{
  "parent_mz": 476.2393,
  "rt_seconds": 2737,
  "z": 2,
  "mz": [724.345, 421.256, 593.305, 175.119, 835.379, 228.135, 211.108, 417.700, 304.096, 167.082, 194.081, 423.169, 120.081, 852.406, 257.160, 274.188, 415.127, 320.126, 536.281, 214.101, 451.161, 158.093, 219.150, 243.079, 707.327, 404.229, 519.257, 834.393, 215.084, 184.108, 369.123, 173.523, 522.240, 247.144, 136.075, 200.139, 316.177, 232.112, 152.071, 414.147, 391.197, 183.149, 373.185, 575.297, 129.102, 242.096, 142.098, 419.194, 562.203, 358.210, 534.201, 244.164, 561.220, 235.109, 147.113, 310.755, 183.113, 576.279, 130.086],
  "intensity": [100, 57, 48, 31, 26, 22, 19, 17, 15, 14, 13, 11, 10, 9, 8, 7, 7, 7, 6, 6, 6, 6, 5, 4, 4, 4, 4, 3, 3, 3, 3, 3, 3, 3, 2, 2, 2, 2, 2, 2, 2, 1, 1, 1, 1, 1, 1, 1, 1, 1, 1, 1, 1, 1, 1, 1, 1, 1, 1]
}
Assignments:
- 175.12: y1 +R
- 274.19: y2 +V
- 421.26: y3 +F
- 536.28: y4 +D
- 593.31: y5 +G
- 724.35: y6 +M
- 852.41: y7 +Q
- 228.14: b2 +VQ
- 158.09: y1-NH3
- 257.16: y2-NH3
- 404.23: y3-NH3
- 519.26: y4-NH3
- 575.30: y5-H2O
- 576.28: y5-NH3
- 834.39: y7-H2O
- 835.38: y7-NH3
- 417.70: y7-H2O++
- 211.11: b2-NH3
- 200.14: a2
- 219.15: int. FV-CO
- 247.14: int. FV
- 304.10: int. MGD
- 320.13: int. GDF
- 419.19: int. GDFV
- 120.08: F immonium
Top candidate: VQMGDFVR 99%
Molecular formula: C41H66N12O12S | Calculated mass: 950.4644 Da

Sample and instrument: The sample material stems from Homo sapiens. The sample: strain: HCA2-hTert; material: primary fibroblasts; genotype: wild type; treatment: heavy SILAC labeling (13C6 Arg, 13C6 Lys); time: 0 days of labeling; medium: SILAC MEM with 15% dialyzed FBS; setting: confluent quiescent culture. Peptides were fragmented with HCD.